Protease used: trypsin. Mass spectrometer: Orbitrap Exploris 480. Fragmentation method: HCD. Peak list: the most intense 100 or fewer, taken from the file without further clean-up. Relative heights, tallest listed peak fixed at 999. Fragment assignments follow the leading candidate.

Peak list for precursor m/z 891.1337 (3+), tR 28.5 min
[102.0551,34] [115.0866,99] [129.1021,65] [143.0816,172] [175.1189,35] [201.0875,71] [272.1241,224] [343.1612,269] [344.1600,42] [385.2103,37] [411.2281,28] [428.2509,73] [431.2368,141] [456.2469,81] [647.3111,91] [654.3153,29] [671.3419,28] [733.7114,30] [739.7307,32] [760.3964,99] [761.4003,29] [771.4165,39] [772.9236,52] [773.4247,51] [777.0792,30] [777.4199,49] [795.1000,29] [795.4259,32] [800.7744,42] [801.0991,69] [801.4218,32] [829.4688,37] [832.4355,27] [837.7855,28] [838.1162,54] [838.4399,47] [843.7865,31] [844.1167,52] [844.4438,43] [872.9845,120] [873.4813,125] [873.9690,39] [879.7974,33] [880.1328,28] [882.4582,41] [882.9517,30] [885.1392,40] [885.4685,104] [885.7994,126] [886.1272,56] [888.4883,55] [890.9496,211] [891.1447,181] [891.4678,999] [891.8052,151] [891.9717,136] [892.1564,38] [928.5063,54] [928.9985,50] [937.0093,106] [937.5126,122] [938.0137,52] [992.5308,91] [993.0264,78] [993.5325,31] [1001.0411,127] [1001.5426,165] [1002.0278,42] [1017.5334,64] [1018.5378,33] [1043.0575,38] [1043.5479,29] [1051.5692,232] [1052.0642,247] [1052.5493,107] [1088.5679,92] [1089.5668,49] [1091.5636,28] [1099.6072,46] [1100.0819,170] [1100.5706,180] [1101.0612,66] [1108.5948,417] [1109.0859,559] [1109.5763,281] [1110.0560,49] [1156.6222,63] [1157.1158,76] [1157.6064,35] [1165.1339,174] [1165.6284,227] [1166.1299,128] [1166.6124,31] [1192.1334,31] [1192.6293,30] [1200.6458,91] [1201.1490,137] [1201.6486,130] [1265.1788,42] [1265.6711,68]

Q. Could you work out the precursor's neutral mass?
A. Using (m/z − 1.00728) × 3, the mass is 2670.379 Da.

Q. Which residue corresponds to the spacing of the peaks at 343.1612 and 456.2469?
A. Measured gap 113.0857 versus residue mass 113.0841: a match to leucine or isoleucine (L/I).

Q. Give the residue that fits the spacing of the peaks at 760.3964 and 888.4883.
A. The gap is 128.0919, which matches lysine (K), residue mass 128.0950.

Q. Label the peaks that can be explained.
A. y1 (175.1189), y3 (431.2368), y5 (647.3111), y6 (760.3964), y7 (888.4883), y8 (1017.5334), y9 (1088.5679), y13²⁺ (772.9236), y14²⁺ (829.4688), y15²⁺ (872.9845), y16²⁺ (937.0093), y17²⁺ (1001.0411), y18²⁺ (1051.5692), y19²⁺ (1108.5948), y20²⁺ (1165.1339), y21²⁺ (1200.6458), y22²⁺ (1265.1788), y22³⁺ (843.7865), b2 (143.0816), b3 (272.1241), b4 (343.1612), b5 (456.2469), b7 (671.3419), y16-NH3²⁺ (928.5063), y17-NH3²⁺ (992.5308), y18-NH3²⁺ (1043.0575), y19-NH3²⁺ (1100.0819), y20-NH3²⁺ (1156.6222), y21-NH3²⁺ (1192.1334), b7-NH3 (654.3153), a2 (115.0866), a5 (428.2509), precursor-H2O³⁺ (885.1392), precursor-NH3³⁺ (885.4685), precursor³⁺ (891.1447), internal AE (201.0875), internal AEAL (385.2103), imm. E (102.0551), y6 isotope (761.4003), y13²⁺ isotope (773.4247), y22³⁺ isotope (844.1167), y22³⁺ 2nd isotope (844.4438), y15²⁺ isotope (873.4813), precursor-NH3³⁺ isotope (885.7994), precursor-NH3³⁺ 2nd isotope (886.1272), y16²⁺ isotope (937.5126), y16²⁺ 2nd isotope (938.0137), y17-NH3²⁺ isotope (993.0264), y17-NH3²⁺ 2nd isotope (993.5325), y17²⁺ isotope (1001.5426), y8 isotope (1018.5378), y18²⁺ isotope (1052.0642), y9 isotope (1089.5668), y20-NH3²⁺ isotope (1157.1158), y20²⁺ isotope (1165.6284), y20²⁺ 2nd isotope (1166.1299), y21-NH3²⁺ isotope (1192.6293), y21²⁺ isotope (1201.1490), y21²⁺ 2nd isotope (1201.6486), y22²⁺ isotope (1265.6711)

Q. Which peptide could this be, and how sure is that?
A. AAEALNTQQSLTNKLAEKLTDQQR (90%)